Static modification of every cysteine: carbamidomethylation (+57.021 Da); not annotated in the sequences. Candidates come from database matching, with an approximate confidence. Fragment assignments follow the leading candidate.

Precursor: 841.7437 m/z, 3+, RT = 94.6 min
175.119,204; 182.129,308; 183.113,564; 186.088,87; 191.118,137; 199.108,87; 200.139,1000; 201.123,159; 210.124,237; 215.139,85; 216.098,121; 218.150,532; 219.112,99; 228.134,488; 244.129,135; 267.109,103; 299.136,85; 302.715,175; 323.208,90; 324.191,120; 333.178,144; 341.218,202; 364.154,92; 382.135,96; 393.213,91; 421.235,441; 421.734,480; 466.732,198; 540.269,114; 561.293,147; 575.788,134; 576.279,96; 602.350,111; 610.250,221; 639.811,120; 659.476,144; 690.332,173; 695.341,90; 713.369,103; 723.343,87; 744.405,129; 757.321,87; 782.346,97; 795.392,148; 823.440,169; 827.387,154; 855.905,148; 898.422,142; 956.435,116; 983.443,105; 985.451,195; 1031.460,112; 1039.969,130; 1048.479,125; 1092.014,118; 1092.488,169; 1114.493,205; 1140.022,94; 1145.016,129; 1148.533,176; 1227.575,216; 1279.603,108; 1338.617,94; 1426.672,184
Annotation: 218.150 y2+ | 333.178 y3+ | 561.293 y5+ | 690.332 y6+ | 827.387 y7+ | 898.422 y8+ | 985.451 y9+ | 1114.493 y10+ | 1227.575 y11+ | 1426.672 y13+ | 855.905 y15++ | 1048.479 y19++ | 1092.014 y20++ | 1148.533 y21++ | 228.134 b2+ | 341.218 b3+ | 201.123 y2-NH3+ | 1338.617 y12-NH3+ | 1039.969 y19-NH3++ | 1140.022 y21-NH3++ | 210.124 b2-H2O+ | 323.208 b3-H2O+ | 324.191 b3-NH3+ | 795.392 b8-H2O+ | 466.732 b9-H2O++ | 540.269 b10-H2O++ | 575.788 b11-H2O++ | 576.279 b11-NH3++ | 1279.603 b12-NH3+ | 639.811 b12-H2O++ | 1145.016 b21-NH3++ | 200.139 a2+ | 186.088 internal AN | 191.118 internal FA-CO | 219.112 internal FA | 267.109 internal EH | 382.135 internal HED
Sequence: QVLSANAEHFAQIESAHEDIDAK
Assignment confidence: very strong, 99%
Molecular formula: C108H167N31O39
Error: +2.2 ppm
Explained intensity: 60%
Bonds covered: 14 of 22
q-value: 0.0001
Protein match: Hypoxia up-regulated protein 1 (CELE_T24H7.2, Q22758)
Residues: 307-329

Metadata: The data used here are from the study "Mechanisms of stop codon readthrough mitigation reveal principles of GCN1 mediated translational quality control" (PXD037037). Organisms in this study: Caenorhabditis elegans and Homo sapiens. Digestion of the proteins employed trypsin. Spectra from Q Exactive HF, fragmentation method HCD.